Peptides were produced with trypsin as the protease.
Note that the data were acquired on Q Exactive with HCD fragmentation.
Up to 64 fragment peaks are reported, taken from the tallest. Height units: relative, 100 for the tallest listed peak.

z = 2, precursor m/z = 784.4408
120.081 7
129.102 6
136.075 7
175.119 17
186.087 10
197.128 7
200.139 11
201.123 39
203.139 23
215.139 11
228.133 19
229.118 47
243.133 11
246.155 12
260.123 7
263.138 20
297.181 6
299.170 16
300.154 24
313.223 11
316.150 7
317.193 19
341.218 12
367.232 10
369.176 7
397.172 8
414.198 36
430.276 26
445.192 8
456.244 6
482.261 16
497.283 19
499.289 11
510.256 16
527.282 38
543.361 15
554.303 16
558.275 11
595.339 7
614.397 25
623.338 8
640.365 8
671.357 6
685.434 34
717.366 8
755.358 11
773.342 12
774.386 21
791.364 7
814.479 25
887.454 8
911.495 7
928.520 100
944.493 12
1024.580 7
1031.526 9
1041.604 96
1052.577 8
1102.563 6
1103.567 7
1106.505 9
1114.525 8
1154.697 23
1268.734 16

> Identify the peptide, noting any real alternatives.
DLANLLNEAAILAAR (99%)

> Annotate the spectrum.
928.520 y9+ | 1041.604 y10+ | 229.118 b2+ | 201.123 a2+ | 527.282 b5+ | 414.198 b4+ | 685.434 y7+ | 430.276 y4+ | 814.479 y8+ | 614.397 y6+ | 300.154 b3+ | 1154.697 y11+ | 228.133 internal NL | 317.193 y3+ | 175.119 y1+ | 1268.734 y12+ | 510.256 b5-NH3+ | 299.170 internal LAN | 543.361 y5+ | 246.155 y2+ | 341.218 internal NLL | 499.289 a5+ | 200.139 internal NL-CO | 186.087 internal AN | 640.365 b6+ | 623.338 b6-NH3+ | 397.172 b4-NH3+ | 911.495 y9-NH3+ | 1024.580 y10-NH3+

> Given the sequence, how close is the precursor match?
The expected m/z is 784.4438, making the error -3.8 ppm.